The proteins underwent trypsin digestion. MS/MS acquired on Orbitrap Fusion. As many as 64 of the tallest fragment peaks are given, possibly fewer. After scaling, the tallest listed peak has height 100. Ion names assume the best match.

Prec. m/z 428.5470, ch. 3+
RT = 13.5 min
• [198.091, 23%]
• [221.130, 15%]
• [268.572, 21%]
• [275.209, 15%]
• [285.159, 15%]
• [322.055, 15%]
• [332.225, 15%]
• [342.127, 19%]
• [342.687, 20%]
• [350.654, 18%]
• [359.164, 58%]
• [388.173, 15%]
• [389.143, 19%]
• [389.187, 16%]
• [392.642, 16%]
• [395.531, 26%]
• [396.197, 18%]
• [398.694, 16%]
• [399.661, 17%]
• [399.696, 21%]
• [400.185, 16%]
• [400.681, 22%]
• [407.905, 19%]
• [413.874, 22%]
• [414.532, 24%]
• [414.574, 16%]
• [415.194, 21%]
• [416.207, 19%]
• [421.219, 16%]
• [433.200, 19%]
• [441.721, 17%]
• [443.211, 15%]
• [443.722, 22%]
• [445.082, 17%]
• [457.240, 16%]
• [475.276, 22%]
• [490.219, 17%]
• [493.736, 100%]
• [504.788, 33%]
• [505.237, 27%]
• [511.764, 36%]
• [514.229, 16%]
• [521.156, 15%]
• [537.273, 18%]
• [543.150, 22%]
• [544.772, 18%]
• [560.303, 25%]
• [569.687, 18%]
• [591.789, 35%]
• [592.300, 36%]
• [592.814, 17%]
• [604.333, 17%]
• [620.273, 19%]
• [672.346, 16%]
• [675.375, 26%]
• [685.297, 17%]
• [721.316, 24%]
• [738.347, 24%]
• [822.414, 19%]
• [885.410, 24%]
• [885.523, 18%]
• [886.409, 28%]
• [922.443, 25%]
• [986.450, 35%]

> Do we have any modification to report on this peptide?
Yes, it bears oxidation on M8.

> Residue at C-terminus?
K, that is, lysine.

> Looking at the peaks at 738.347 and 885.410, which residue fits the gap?
A difference of 147.063 is observed; it matches phenylalanine (F), residue mass 147.068.

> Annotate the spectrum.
[(275.209, "y2+ +KK"), (537.273, "y4+ +M[Oxidation]D"), (738.347, "y6+ +SN"), (885.410, "y7+ +F"), (443.211, "y7++"), (986.450, "y8+ +T"), (493.736, "y8++"), (591.789, "y10++ +PV"), (721.316, "y6-NH3+")]

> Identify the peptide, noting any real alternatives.
1) TPVTFSNM[Oxidation]DKK, probability 99%